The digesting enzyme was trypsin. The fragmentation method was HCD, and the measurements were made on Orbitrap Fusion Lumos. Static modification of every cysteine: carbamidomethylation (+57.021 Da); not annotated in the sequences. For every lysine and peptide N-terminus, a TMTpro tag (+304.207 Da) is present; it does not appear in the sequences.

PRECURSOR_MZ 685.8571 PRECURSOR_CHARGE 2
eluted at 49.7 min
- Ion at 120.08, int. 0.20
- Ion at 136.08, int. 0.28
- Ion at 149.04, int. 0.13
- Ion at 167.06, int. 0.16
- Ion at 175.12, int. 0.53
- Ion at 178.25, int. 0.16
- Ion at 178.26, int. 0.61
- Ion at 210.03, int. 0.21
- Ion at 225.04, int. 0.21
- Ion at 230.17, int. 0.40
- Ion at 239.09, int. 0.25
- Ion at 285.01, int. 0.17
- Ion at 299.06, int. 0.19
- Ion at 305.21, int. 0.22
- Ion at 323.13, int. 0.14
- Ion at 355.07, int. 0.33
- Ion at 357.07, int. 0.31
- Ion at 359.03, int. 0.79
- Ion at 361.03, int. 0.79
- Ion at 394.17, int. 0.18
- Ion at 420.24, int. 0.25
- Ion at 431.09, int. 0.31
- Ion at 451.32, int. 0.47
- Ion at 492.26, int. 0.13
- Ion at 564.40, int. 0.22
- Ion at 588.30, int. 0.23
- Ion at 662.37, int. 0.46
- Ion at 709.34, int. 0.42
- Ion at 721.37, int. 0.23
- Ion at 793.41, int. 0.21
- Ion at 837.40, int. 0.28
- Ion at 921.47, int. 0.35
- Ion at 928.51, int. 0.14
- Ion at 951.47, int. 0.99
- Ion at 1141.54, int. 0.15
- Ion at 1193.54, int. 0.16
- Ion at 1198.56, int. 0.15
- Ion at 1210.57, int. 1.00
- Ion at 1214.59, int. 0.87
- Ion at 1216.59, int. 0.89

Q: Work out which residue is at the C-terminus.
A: Residue: arginine (R).

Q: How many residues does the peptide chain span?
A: 8 residues long.

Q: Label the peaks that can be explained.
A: 175.12 [y1] | 709.34 [y5] | 951.47 [y7] | 420.24 [b1] | 662.37 [b3] | 793.41 [b4] | 921.47 [b5] | 120.08 [Imm-F] | 305.21 [intact tag]

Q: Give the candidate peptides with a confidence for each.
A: DLEMQFQR
Match confidence: confident, 98%

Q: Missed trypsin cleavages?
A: It has none.